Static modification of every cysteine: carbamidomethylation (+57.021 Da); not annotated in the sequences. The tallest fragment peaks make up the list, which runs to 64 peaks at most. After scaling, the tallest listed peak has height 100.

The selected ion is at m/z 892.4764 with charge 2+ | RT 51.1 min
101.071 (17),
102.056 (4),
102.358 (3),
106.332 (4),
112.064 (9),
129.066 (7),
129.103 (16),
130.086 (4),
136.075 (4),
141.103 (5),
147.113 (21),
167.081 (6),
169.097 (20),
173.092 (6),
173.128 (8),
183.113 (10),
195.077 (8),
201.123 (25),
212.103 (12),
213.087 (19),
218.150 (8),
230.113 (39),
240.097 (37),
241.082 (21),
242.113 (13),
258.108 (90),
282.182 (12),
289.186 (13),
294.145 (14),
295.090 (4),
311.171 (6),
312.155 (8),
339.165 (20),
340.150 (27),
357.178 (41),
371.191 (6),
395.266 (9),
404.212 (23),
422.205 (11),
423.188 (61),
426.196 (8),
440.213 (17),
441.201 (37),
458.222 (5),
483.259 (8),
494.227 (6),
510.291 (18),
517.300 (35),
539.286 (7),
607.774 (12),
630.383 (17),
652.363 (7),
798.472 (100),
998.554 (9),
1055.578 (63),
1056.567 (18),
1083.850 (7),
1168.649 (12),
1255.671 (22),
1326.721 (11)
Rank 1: QEVTASLGAEPAILDAAK
ID confidence: 99%
Modified residues: none | Chemical formula: C77H130N20O28 | Theoretical neutral mass: 1782.9363 Da | Error: +1.1 ppm | Matched intensity: 75% | Bonds covered: 14 of 17 | Stretches of unproven order: Q1-E2, A9-E10, P11-A12
Fragment matches:
101.071 (17) (a1),
102.056 (4) (imm(E)),
102.358 (3) (?),
106.332 (4) (?),
112.064 (9) (?),
129.066 (7) (internal GA),
129.103 (16) (y1-H2O),
130.086 (4) (y1-NH3),
136.075 (4) (?),
141.103 (5) (internal PA-CO),
147.113 (21) (y1),
167.081 (6) (?),
169.097 (20) (internal PA),
173.092 (6) (internal TA),
173.128 (8) (?),
183.113 (10) (?),
195.077 (8) (?),
201.123 (25) (y2-NH3),
212.103 (12) (?),
213.087 (19) (?),
218.150 (8) (y2),
230.113 (39) (a2),
240.097 (37) (b2-H2O),
241.082 (21) (b2-NH3),
242.113 (13) (?),
258.108 (90) (b2),
282.182 (12) (internal PAI),
289.186 (13) (y3),
294.145 (14) (?),
295.090 (4) (?),
311.171 (6) (?),
312.155 (8) (?),
339.165 (20) (b3-H2O),
340.150 (27) (b3-NH3),
357.178 (41) (b3),
371.191 (6) (internal LGAE),
395.266 (9) (internal PAIL),
404.212 (23) (y4),
422.205 (11) (?),
423.188 (61) (?),
426.196 (8) (?),
440.213 (17) (b4-H2O),
441.201 (37) (b4-NH3),
458.222 (5) (b4),
483.259 (8) (?),
494.227 (6) (?),
510.291 (18) (internal PAILD),
517.300 (35) (y5),
539.286 (7) (?),
607.774 (12) (?),
630.383 (17) (y6),
652.363 (7) (?),
798.472 (100) (y8),
998.554 (9) (y10),
1055.578 (63) (y11),
1056.567 (18) (?),
1083.850 (7) (?),
1168.649 (12) (y12),
1255.671 (22) (y13),
1326.721 (11) (y14)

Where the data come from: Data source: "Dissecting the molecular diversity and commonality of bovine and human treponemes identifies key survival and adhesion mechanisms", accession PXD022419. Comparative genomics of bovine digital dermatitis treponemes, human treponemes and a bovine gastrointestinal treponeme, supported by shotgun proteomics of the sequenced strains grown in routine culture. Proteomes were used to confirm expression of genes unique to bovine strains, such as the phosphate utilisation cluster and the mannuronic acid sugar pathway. Sample details: organism: Treponema pedis; material: cell pellet. Digestion: trypsin. The mass spectrometer was Q Exactive.